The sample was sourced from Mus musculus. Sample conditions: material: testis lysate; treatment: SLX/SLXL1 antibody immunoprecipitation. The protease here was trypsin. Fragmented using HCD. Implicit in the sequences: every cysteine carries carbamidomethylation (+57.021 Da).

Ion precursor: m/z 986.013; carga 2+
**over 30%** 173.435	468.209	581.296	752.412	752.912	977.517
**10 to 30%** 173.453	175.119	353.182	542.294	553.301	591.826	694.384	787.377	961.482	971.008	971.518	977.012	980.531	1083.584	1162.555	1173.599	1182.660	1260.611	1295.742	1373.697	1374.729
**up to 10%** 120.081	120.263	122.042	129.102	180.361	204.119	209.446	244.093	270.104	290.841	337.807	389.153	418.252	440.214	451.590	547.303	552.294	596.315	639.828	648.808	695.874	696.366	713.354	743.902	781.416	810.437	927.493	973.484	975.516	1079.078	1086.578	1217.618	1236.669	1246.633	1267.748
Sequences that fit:
1. (-17.03)-QLQDILSSLSVQEESRR [99%]
Modifications: cyclisation to pyroglutamate on the N-terminus
Theoretical neutral mass: 1970.0069 Da
Intensity explained: 58%
Bond coverage: 9 of 16
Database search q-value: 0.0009
Protein match: Coiled-coil domain-containing protein 13 (Ccdc13, D3YV10)
Taxon: Mus musculus
Order taken from the database: Q1-Q3, L9-E13, S15-R16
Assigned peaks: 175.119 (y1) | 244.093 (QD internal) | 353.182 (b3) | 418.252 (y3) | 440.214 (a4) | 468.209 (b4) | 547.303 (y4) | 552.294 (y9++) | 553.301 (a5) | 581.296 (b5) | 694.384 (b6) | 695.874 (y12++) | 743.902 (y13-NH3++) | 752.412 (y13++) | 752.912 (y13++ isotope) | 781.416 (b7) | 787.377 (y6-NH3) | 973.484 (y8-NH3) | 977.012 (precursor-H2O++) | 977.517 (precursor-NH3++) | 1173.599 (y10-NH3) | 1260.611 (y11-NH3) | 1373.697 (y12-NH3)